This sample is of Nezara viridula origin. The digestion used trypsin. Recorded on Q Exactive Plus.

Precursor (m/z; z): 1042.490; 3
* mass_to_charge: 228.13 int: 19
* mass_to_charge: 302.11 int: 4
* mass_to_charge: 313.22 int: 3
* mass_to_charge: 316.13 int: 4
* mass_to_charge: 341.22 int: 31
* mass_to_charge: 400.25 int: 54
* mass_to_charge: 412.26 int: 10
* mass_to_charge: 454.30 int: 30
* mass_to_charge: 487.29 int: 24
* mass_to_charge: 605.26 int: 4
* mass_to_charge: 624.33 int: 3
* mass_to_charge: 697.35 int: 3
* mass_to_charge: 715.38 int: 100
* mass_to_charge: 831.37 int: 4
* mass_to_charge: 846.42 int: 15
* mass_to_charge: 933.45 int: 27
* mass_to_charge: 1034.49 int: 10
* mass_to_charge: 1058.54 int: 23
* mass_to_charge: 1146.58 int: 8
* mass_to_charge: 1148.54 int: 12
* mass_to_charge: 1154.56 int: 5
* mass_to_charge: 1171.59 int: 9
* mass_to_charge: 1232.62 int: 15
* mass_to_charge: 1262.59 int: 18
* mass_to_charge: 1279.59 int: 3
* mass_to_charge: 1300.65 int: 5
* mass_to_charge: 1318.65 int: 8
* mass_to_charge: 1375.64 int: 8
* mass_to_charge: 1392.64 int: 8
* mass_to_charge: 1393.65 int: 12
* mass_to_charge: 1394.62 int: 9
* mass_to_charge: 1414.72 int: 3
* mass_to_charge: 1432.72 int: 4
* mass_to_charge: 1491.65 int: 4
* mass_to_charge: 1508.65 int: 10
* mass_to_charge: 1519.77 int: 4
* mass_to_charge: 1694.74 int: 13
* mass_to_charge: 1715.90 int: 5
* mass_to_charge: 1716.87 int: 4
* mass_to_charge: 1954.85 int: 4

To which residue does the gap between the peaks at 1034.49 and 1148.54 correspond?
It works out to 114.05, which fits asparagine (N) (residue mass 114.04).

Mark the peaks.
400.25 = y4, 487.29 = y5 +S, 715.38 = y7 +PM, 846.42 = y8 +M, 933.45 = y9 +S, 1034.49 = y10 +T, 1148.54 = y11 +N, 1262.59 = y12 +N, 1508.65 = y14 +DM, 1694.74 = y15 +W, 228.13 = b2 +NL, 341.22 = b3 +L, 412.26 = b4 +A, 1171.59 = b12, 1318.65 = b13 +F, 624.33 = b7-NH3, 1154.56 = b12-NH3, 1300.65 = b13-H2O, 1414.72 = b14-NH3, 313.22 = a3, 302.11 = WD internal, 316.13 = SMP internal

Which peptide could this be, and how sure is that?
NLLATGASNSEIFIWDMNNTSMPMSPGVK
Estimated confidence: 90%